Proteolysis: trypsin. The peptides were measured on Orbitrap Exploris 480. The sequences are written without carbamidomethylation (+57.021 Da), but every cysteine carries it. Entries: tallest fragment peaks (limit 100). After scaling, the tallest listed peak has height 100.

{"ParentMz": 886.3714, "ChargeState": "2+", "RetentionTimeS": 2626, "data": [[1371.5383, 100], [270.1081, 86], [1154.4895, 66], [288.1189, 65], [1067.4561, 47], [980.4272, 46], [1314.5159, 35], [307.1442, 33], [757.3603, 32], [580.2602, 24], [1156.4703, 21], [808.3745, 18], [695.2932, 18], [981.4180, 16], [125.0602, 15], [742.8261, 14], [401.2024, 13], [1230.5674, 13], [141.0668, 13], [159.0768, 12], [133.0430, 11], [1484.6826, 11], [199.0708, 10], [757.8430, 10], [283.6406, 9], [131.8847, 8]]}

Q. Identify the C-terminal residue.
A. Residue: lysine (K).

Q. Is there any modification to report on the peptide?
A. No, none.

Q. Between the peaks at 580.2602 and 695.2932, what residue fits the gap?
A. The residue matching the gap of 115.0330 is aspartate (D), residue mass 115.0269.

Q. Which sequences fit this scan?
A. ASELGCSSGDLDCLCK
Probability: 99%

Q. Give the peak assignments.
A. {"y2": 307.1442, "y4": 580.2602, "y5": 695.2932, "y6": 808.3745, "y8": 980.4272, "y9": 1067.4561, "y10": 1154.4895, "y11": 1314.5159, "y12": 1371.5383, "y13²⁺": 742.8261, "b2": 159.0768, "b3": 288.1189, "b4": 401.2024, "b2-H2O": 141.0668, "b3-H2O": 270.1081, "imm. C(cam)": 133.0430}

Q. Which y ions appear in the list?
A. y2, y4, y5, y6, y8, y9, y10, y11, y12 and y13.